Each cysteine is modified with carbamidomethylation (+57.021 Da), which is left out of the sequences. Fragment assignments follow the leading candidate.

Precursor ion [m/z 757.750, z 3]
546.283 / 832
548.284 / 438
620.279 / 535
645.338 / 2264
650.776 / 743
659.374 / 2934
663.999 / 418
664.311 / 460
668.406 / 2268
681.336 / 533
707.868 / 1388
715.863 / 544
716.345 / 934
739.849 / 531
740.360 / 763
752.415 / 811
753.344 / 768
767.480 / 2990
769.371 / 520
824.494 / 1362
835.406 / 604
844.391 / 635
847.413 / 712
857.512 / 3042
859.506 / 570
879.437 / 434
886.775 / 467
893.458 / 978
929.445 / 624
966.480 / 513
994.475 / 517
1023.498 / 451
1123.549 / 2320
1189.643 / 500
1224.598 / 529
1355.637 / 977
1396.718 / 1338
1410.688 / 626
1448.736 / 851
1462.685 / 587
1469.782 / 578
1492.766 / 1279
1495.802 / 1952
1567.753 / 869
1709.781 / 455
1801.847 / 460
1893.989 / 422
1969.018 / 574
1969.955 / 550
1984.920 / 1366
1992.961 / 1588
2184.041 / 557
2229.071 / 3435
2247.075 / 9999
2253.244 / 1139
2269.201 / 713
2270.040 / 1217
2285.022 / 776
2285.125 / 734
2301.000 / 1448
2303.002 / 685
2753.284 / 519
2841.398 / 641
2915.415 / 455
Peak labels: y4 546.28, y5 659.37, b6 668.41, b13++ 707.87, y12-NH3++ 715.86, b7 767.48, b8 824.49, y7 857.51, b13-H2O 1396.72, b14-H2O 1495.80
Candidates, best first:
1. RLGELVVGPYDNTVVLEELR (probable)
Elemental formula: C101H167N27O32 | Matched intensity: 26% | Bonds covered: 6 of 19 | Source protein: Collagen alpha-1(XII) chain (COL12A1, Q99715) | Taxon: Homo sapiens | Precursor neutral mass: 2270.228 Da | Order not fixed by the main ion series: R1-V6, P9-T13, E17-R20

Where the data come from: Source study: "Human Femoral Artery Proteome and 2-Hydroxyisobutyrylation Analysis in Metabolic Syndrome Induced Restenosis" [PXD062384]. Material from Homo sapiens was analysed. Digestion was done with trypsin. The instrument was timsTOF Pro. These are deconvoluted peaks, so an ion of higher charge, the precursor included, can appear at its 1+ m/z.